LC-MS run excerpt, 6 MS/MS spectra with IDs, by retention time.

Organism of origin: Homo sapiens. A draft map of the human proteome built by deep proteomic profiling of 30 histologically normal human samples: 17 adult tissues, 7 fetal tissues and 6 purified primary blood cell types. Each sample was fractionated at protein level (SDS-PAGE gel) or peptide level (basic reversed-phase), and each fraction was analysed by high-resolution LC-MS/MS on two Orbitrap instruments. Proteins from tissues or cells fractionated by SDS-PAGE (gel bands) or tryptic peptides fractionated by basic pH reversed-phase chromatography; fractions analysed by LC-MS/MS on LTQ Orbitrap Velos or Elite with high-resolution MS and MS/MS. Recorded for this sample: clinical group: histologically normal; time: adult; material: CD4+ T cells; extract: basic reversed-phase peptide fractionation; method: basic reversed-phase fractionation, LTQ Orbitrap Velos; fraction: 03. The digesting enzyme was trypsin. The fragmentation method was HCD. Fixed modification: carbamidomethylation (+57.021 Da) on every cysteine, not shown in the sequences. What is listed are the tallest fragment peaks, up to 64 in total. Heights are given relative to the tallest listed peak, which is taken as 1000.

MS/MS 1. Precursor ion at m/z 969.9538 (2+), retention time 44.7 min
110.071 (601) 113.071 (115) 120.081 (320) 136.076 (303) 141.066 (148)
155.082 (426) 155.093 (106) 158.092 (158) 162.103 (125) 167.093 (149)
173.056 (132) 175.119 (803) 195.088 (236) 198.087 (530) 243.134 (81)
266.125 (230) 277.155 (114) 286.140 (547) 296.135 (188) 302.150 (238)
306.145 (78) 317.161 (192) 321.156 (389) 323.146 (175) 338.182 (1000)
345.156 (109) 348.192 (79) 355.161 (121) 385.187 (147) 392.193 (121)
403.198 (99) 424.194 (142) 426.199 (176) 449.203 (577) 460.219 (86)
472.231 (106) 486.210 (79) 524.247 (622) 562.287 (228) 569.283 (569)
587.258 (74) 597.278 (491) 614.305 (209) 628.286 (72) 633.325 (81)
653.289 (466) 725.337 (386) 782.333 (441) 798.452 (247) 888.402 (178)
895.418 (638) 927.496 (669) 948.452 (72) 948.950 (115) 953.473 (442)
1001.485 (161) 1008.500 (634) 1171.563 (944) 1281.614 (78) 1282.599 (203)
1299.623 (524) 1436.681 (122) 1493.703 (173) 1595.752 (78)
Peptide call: [Carbamyl]-PGFTGHQYLLEEGEYR - 99%
Fragment annotation:
110.071: imm. H
113.071: a1
120.081: imm. F
136.076: imm. Y
141.066: b1
158.092: y1-NH3
167.093: internal GH-CO
175.119: y1
195.088: internal GH
198.087: b2
243.134: internal LE
266.125: internal HQ
277.155: internal YL
296.135: internal TGH
306.145: internal GFT
317.161: a3
321.156: y2-NH3
323.146: internal GHQ
338.182: y2
345.156: b3
424.194: internal TGHQ
486.210: internal GHQY
524.247: y4
653.289: y5
782.333: y6
895.418: y7
1008.500: y8
1171.563: y9
1281.614: y10-H2O
1282.599: y10-NH3
1299.623: y10
1436.681: y11
1493.703: y12

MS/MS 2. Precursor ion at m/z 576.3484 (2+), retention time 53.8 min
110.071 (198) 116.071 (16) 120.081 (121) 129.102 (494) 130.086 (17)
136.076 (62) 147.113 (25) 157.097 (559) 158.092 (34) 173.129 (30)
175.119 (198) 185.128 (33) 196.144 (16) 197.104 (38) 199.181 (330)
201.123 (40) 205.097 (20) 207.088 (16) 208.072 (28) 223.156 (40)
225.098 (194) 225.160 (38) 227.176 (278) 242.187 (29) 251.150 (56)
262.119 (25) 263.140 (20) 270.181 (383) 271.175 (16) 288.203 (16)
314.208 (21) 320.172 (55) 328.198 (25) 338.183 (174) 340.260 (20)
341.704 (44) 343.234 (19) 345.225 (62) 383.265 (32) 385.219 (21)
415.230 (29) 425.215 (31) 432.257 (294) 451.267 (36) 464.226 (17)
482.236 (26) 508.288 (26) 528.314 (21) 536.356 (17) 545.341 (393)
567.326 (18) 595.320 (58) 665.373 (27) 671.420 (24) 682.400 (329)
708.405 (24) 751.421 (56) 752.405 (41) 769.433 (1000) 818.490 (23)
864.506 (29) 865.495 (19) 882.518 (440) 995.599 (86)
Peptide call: [Carbamyl]-LLISHLSGIR - 99%
Fragment annotation:
110.071: imm. H
129.102: a1
157.097: b1
158.092: y1-NH3
173.129: internal IS-CO
175.119: y1
197.104: internal SH-CO
199.181: internal LI-CO
201.123: internal IS
207.088: internal SH-H2O
223.156: internal HL-CO
225.098: internal SH
227.176: internal LI
242.187: a2
251.150: internal HL
270.181: b2
271.175: y2-NH3
288.203: y2
314.208: internal LIS
320.172: internal ISH-H2O
328.198: y3-NH3
338.183: internal ISH
341.704: y6^2
345.225: y3
383.265: b3
385.219: y7^2
415.230: y4-NH3
425.215: internal SHLS
432.257: y4
451.267: internal LISH
528.314: y5-NH3
545.341: y5
665.373: y6-NH3
682.400: y6
751.421: y7-H2O
752.405: y7-NH3
769.433: y7
865.495: y8-NH3
882.518: y8
995.599: y9

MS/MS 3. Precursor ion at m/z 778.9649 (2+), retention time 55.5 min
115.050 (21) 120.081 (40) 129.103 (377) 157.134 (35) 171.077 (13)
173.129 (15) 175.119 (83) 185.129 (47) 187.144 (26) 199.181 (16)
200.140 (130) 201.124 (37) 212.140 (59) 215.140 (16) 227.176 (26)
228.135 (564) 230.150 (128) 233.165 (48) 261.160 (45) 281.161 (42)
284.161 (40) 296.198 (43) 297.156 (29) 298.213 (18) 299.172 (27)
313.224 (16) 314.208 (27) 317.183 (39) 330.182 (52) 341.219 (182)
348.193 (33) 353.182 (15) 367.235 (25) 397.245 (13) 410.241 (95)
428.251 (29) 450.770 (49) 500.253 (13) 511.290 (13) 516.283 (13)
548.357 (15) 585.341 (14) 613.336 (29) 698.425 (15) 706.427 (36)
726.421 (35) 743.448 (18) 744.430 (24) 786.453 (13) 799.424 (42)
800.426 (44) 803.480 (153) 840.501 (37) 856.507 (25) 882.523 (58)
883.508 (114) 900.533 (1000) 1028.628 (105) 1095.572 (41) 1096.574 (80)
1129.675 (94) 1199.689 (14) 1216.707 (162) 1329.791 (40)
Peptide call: [Carbamyl]-AILSTKPPGTFLLR - 99%
Fragment annotation:
115.050: b1
120.081: imm. F
173.129: internal LS-CO
175.119: y1
199.181: internal IL-CO
200.140: a2
201.124: internal LS
212.140: internal TK-H2O
227.176: internal IL
228.135: b2
230.150: internal TK
233.165: internal FL-CO
261.160: internal FL
296.198: internal ILS-H2O
299.172: internal STK-H2O
313.224: a3
314.208: internal ILS
317.183: internal STK
341.219: b3
353.182: internal PPGT
410.241: b4-H2O
428.251: b4
450.770: y8^2
500.253: internal PPGTF
511.290: b5-H2O
516.283: internal PGTFL
548.357: y4
613.336: internal PPGTFL
706.427: y6
786.453: y7-NH3
803.480: y7
882.523: y8-H2O
883.508: y8-NH3
900.533: y8
1028.628: y9
1129.675: y10
1199.689: y11-NH3
1216.707: y11
1329.791: y12

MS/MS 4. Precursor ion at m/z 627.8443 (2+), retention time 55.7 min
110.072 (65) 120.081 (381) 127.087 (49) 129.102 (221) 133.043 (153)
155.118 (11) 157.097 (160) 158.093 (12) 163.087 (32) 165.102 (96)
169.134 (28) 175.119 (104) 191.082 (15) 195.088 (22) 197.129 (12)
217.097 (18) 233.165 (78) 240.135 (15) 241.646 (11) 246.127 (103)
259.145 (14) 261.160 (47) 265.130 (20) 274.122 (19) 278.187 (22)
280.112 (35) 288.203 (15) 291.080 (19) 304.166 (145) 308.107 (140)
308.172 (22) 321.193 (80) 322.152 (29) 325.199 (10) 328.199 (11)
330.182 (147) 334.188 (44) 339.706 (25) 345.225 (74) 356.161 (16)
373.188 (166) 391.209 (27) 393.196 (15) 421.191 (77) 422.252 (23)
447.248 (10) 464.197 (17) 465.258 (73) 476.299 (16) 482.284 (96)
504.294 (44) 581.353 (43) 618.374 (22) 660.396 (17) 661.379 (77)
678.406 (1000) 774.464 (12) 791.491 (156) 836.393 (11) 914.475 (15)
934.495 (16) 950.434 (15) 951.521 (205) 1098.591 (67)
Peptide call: [Carbamyl]-LFCIPVHGIR - 99%
Fragment annotation:
110.072: imm. H
120.081: imm. F
129.102: a1
133.043: imm. C(cam)
157.097: b1
158.093: y1-NH3
169.134: internal PV-CO
175.119: y1
195.088: internal HG
197.129: internal PV
246.127: internal CI-CO
274.122: internal CI
280.112: internal FC-CO
288.203: y2
304.166: b2
308.107: internal FC
308.172: internal HGI
328.199: y3-NH3
334.188: internal PVH
339.706: y6^2
345.225: y3
391.209: internal PVHG
421.191: internal FCI
464.197: b3
465.258: y4-NH3
482.284: y4
504.294: internal PVHGI
581.353: y5
661.379: y6-NH3
678.406: y6
774.464: y7-NH3
791.491: y7
934.495: y8-NH3
951.521: y8
1098.591: y9

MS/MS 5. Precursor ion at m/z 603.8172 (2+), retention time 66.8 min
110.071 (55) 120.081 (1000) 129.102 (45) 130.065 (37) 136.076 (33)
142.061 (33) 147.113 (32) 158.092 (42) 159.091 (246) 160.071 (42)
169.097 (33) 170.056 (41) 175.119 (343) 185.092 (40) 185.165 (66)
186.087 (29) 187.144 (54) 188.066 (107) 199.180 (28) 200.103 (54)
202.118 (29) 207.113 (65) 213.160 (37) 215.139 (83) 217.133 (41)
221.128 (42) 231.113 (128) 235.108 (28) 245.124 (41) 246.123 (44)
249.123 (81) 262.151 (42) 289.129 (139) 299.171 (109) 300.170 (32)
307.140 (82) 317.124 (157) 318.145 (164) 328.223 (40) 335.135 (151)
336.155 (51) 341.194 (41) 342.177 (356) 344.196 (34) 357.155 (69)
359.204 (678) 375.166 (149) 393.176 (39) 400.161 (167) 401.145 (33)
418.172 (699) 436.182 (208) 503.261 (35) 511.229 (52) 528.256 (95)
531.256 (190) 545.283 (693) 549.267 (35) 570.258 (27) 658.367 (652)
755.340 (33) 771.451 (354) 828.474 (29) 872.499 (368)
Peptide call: [Carbamyl]-GSFTLLWPSR - 99%
Fragment annotation:
120.081: imm. F
158.092: y1-NH3
159.091: imm. W
160.071: a2
170.056: b2-H2O
175.119: y1
185.092: internal PS
187.144: internal TL-CO
188.066: b2
207.113: internal SF-CO
215.139: internal TL
221.128: internal FT-CO
231.113: internal FT-H2O
235.108: internal SF
245.124: y2-NH3
249.123: internal FT
262.151: y2
300.170: internal LW
307.140: a3
317.124: b3-H2O
318.145: internal SFT-H2O
328.223: internal TLL
335.135: b3
336.155: internal SFT
341.194: y3-H2O
342.177: y3-NH3
359.204: y3
418.172: b4-H2O
436.182: b4
528.256: y4-NH3
531.256: b5-H2O
545.283: y4
549.267: b5
658.367: y5
771.451: y6
872.499: y7

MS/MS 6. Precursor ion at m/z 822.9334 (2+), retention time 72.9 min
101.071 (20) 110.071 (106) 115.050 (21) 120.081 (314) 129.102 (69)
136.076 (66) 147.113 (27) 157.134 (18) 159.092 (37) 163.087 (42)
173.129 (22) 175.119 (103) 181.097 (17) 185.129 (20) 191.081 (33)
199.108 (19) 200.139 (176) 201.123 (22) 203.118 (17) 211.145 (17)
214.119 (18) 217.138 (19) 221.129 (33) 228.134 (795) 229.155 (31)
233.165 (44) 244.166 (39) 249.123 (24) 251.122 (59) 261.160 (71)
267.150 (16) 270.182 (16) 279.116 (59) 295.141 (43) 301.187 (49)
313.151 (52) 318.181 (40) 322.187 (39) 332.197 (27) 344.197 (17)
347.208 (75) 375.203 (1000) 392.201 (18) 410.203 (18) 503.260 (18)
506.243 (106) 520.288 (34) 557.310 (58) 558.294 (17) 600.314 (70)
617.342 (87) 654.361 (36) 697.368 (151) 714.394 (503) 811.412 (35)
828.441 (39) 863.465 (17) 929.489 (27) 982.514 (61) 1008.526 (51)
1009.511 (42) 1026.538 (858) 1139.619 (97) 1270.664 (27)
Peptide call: [Carbamyl]-AIFMIPTNPPPTFR - 99%
Fragment annotation:
115.050: b1
120.081: imm. F
175.119: y1
181.097: internal PT-H2O
199.108: internal PT
200.139: a2
211.145: internal IP
221.129: internal TF-CO
228.134: b2
233.165: internal IF-CO
249.123: internal TF
251.122: internal FM-CO
261.160: internal IF
279.116: internal FM
295.141: internal PTN-H2O
313.151: internal PTN
322.187: y2
347.208: a3
375.203: b3
392.201: internal IFM
410.203: internal PTNP
503.260: y4-NH3
506.243: b4
520.288: y4
600.314: y5-NH3
617.342: y5
697.368: y6-NH3
714.394: y6
811.412: y7-NH3
828.441: y7
929.489: y8
1008.526: y9-H2O
1009.511: y9-NH3
1026.538: y9
1139.619: y10
1270.664: y11